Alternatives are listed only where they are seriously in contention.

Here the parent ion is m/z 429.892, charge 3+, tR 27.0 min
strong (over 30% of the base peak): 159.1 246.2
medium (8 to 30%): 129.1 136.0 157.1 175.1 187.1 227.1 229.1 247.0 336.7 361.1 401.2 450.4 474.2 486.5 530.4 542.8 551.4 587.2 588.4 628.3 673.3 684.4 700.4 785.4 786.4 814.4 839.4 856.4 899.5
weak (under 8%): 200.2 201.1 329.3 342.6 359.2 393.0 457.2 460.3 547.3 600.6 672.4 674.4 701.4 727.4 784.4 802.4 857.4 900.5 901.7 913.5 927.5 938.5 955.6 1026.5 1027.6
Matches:
#1 SVERDLNIDAR: 0.99
PTMs: none
Molecular formula: C52H90N18O20
Monoisotopic mass: 1286.6579 Da
Explained intensity: 54%
Bonds covered: 8 of 10
Protein's organism: Mus musculus
Fragment ions:
157.1 → y1-H2O+
159.1 → a2+
175.1 → y1+
187.1 → b2+
229.1 → y2-NH3+
246.2 → y2+
361.1 → y3+
401.2 → y10+++
457.2 → y4-NH3+
474.2 → y4+
551.4 → y9++
587.2 → b5+
700.4 → b6+
814.4 → b7+
927.5 → b8+
955.6 → y8-NH3+

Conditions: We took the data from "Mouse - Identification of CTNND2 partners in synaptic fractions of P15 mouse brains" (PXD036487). The sample material stems from Mus musculus. The sample: strain: Swiss; material: brain synaptic membrane fraction; time: postnatal day 15. The proteins had been digested by trypsin. Acquisition details: instrument Orbitrap Fusion, fragmentation HCD. Fragment masses are of low resolution, good to about 0.5 m/z.